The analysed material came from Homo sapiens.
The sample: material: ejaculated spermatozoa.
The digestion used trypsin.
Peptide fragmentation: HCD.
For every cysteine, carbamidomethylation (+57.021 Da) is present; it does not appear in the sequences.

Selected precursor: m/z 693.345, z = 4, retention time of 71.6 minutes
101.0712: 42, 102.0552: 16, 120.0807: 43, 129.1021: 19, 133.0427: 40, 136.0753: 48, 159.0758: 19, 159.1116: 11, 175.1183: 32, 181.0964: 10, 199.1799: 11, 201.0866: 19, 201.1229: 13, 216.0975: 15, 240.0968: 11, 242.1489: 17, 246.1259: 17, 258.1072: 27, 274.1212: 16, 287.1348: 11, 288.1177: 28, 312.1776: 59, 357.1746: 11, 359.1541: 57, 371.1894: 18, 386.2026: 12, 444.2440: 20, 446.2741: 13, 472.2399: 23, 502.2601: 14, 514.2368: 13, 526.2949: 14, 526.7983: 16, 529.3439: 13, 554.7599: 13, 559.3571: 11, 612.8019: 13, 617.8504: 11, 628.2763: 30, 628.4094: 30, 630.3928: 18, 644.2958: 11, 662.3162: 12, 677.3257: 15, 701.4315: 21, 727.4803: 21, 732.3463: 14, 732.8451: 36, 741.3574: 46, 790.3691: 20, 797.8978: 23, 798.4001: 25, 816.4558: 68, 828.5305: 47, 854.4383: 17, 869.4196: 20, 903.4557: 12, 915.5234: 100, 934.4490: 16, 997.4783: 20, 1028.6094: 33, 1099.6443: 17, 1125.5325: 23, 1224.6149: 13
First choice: VSQAFEQLCLLQEVQQQLNSDHR
ID confidence: high
Runners-up: none in contention
Modifications: only the fixed ones; Formula: C117H188N36O40S; Theoretical neutral mass: 2769.3504 Da; Share of listed intensity explained: 46%; Protein: Tektin-2 (TEKT2, Q9UIF3); Organism: Homo sapiens; Observed mass: 2769.351 Da; Residues whose order the peaks leave open: V1-A4, F5-E6, L11-Q12, S20-D21
Identified fragments: 101.0712 [Q immonium] | 102.0552 [E immonium] | 120.0807 [F immonium] | 133.0427 [C(cam) immonium] | 159.1116 [a(2)] | 175.1183 [y(1)] | 287.1348 [int. SQA] | 312.1776 [y(2)] | 357.1746 [int. QEV] | 371.1894 [y(6)²⁺] | 386.2026 [b(4)] | 514.2368 [y(4)] | 554.7599 [y(9)-NH3²⁺] | 612.8019 [y(10)²⁺] | 628.2763 [y(5)] | 644.2958 [b(6)-H2O] | 662.3162 [b(6)] | 677.3257 [y(11)²⁺] | 732.3463 [y(12)-H2O²⁺] | 732.8451 [y(12)-NH3²⁺] | 741.3574 [y(6)] | 790.3691 [b(7)] | 797.8978 [y(13)²⁺] | 798.4001 [y(13)²⁺ M+1] | 854.4383 [y(14)²⁺] | 869.4196 [y(7)] | 903.4557 [b(8)] | 934.4490 [y(15)²⁺] | 997.4783 [y(8)] | 1125.5325 [y(9)] | 1224.6149 [y(10)]